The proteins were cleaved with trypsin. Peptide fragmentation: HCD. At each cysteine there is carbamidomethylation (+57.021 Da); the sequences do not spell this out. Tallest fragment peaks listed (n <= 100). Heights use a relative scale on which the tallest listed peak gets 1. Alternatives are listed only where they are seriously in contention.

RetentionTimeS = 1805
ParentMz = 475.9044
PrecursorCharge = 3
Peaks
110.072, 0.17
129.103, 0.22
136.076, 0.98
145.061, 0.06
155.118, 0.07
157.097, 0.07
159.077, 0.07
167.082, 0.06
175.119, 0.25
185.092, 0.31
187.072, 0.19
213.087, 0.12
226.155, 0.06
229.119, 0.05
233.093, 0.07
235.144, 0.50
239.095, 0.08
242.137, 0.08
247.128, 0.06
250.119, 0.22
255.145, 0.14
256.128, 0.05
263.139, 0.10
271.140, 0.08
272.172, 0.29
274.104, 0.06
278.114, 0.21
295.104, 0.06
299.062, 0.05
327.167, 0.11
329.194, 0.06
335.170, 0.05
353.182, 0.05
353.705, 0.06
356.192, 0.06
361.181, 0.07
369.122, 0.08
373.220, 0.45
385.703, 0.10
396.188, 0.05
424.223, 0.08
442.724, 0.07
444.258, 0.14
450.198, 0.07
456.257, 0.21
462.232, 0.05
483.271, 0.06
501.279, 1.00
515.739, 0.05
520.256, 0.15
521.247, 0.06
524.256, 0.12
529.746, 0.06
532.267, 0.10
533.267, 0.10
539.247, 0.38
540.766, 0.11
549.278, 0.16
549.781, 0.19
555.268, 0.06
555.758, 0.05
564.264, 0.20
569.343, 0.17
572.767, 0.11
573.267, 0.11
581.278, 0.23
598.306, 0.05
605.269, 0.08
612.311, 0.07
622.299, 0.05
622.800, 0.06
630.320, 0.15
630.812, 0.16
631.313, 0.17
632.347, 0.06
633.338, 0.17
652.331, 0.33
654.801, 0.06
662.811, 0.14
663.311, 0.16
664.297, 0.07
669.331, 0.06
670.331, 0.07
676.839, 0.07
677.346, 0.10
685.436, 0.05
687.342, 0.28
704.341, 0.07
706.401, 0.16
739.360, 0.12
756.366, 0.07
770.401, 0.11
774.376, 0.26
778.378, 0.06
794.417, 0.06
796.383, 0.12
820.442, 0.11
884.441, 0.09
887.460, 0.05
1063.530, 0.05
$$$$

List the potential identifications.
* DPPSAALSGEGATPR (99%)

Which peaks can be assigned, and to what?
{"y1": 175.119, "a2": 185.092, "b2": 213.087, "y5-H2O²⁺": 242.137, "y2-NH3": 255.145, "int. PSA": 256.128, "y2": 272.172, "int. SGE": 274.104, "int. PSAA": 327.167, "y7-H2O²⁺": 335.170, "int. PPSA": 353.182, "y3-NH3": 356.192, "y3": 373.220, "y4": 444.258, "b5-H2O": 450.198, "y5-H2O": 483.271, "y5": 501.279, "b6": 539.247, "y12-H2O²⁺": 549.781, "y13-H2O²⁺": 598.306, "y6-H2O": 612.311, "y6": 630.320, "b7": 652.331, "y7-H2O": 669.331, "y7": 687.342, "b8": 739.360, "y8-H2O": 756.366, "y8": 774.376, "b9-H2O": 778.378, "b9": 796.383, "y9": 887.460}

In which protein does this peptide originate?
Period circadian protein homolog 1 (PER1, O15534), residues 680 to 694.

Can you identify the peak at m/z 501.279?
It is y5 at m/z 501.279: the last 5 residues (GATPR), charge 1+.

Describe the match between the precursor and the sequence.
Calculated m/z 475.9038 implies an error of +1.3 ppm.